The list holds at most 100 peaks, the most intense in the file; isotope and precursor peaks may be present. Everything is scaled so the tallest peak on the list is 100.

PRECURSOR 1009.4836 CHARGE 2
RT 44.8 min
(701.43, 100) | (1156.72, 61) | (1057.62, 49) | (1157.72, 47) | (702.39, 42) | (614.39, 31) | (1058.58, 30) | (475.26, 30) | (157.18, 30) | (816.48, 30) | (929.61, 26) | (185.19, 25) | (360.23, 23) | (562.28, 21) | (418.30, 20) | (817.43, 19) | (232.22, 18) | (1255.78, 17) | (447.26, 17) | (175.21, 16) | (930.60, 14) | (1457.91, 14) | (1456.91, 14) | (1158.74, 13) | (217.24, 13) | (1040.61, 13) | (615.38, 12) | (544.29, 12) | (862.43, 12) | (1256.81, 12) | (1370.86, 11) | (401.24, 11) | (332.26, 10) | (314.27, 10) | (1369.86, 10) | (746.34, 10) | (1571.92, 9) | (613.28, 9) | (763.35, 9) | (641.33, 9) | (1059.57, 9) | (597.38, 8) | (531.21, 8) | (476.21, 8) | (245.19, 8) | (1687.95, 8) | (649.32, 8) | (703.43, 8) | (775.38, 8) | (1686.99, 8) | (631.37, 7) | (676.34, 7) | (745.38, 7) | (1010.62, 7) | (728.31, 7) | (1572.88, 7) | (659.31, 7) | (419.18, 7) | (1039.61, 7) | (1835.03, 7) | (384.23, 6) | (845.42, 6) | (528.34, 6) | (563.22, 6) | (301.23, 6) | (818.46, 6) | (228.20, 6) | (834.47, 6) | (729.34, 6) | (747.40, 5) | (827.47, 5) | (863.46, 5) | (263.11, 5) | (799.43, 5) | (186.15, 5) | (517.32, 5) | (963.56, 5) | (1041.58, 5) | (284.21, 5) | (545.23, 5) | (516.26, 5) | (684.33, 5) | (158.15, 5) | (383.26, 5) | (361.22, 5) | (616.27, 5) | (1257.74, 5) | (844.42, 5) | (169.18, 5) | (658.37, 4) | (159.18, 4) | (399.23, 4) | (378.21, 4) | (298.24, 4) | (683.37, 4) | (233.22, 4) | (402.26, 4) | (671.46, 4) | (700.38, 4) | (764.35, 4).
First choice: SPFDDSNVVQIDSPVWGR
Certainty: very high, 99%
Alternatives: none close
Formula: C89H132N24O30
Precursor error: -0.7 ppm
Share of listed intensity explained: 72%
Cleavages seen: 16 of 17
Taxon: Apis mellifera
Observed mass: 2016.953 Da
Peptide ends: one end was not made by the enzyme
Order not fixed by the main ion series: S1-P2
Ions assigned: a2+ or y1-H2O+ = 157.18; imm(W) = 159.18; y1+ = 175.21; b2+ = 185.19; y2+ = 232.22; b3-H2O+ = 314.27; b3+ = 332.26; y3-NH3+ = 401.24; y3+ = 418.30; b4+ = 447.26; y4+ = 517.32; b5-H2O+ = 544.29; b5+ = 562.28; b5+ M+1 = 563.22; y5-NH3+ = 597.38; y5+ = 614.39; y5+ M+1 = 615.38; b6-H2O+ = 631.37; b6+ = 649.32; y6-H2O+ = 683.37; y6-NH3+ = 684.33; y6+ = 701.43; y6+ M+1 = 702.39; b7-H2O+ = 745.38; b7-NH3+ = 746.34; b7-NH3+ M+1 = 747.40; b7+ = 763.35; b7+ M+1 = 764.35; y7-NH3+ = 799.43; y7+ = 816.48; y7+ M+1 = 817.43; a8+ = 834.47; b8-H2O+ = 844.42; b8-NH3+ = 845.42; b8+ = 862.43; b8+ M+1 = 863.46; y8+ = 929.61; y8+ M+1 = 930.60; y9-H2O+ = 1039.61; y9-NH3+ = 1040.61; y9-NH3+ M+1 = 1041.58; y9+ = 1057.62; y9+ M+1 = 1058.58; y10+ = 1156.72; y10+ M+1 = 1157.72; y11+ = 1255.78; y11+ M+1 = 1256.81; y12+ = 1369.86; y13+ = 1456.91; y13+ M+1 = 1457.91; y14+ = 1571.92; y15+ = 1686.99; y15+ M+1 = 1687.95

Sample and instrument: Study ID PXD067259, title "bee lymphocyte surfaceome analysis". organism=Apis mellifera. The study maps the cell surface proteome (surfaceome) of honey bee hemocytes to catalogue proteins that mediate immune cell interactions. Hemocytes were shaved with trypsin to release surface peptides, which were analysed by shotgun proteomics alongside transcriptomics. The sample: material: hemocytes; extract: cell-surface tryptic shaving peptides. The protease used was trypsin. The measurements used Orbitrap Exploris 240 as the mass spectrometer and HCD for fragmentation. The fragment scans are low resolution (about ±0.5 m/z).